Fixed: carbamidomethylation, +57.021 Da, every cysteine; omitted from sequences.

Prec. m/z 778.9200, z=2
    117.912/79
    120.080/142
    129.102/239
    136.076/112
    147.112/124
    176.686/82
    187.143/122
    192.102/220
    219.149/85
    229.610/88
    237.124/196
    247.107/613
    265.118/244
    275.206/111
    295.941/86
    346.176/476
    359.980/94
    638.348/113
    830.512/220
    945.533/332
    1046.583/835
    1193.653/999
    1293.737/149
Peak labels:
147.112 → y_1+
275.206 → y_2+
830.512 → y_8+
945.533 → y_9+
1046.583 → y_10+
1193.653 → y_11+
265.118 → b_2+
129.102 → y_1-H2O+
638.348 → y_12-NH3++
247.107 → b_2-H2O+
346.176 → b_3-H2O+
237.124 → a_2+
120.080 → immonium F
136.076 → immonium Y
Best match: YTVFTDASGNIIKK [99%]
Mods: none | Molecular formula: C71H113N17O22 | Calculated mass: 1555.8246 Da | Share of listed intensity explained: 83% | Bonds covered: 7 of 13 | Protein match: Putative beta-lactamase-inhibitor-like, PepSY-like (SAMN05444388_111139, A0A1M5TI12) | Position in protein: 85-98 | Protein's organism: Flavobacterium johnsoniae | Order not fixed by the main ion series: Y1-T2, A7-I12

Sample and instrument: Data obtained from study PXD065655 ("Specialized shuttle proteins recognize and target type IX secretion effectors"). Sampled organism(s): Flavobacterium johnsoniae. Experimental condition: strain: CJ1827 (streptomycin-resistant derivative of ATCC 17061); material: cell lysate; medium: Casitone Yeast Extract (CYE); extract: anti-GFP co-immunoprecipitation after DSSO cross-linking. Protein digestion was performed with trypsin. Spectra were acquired on Q Exactive Plus. Charge deconvolution was applied to those fragments whose charge was readable.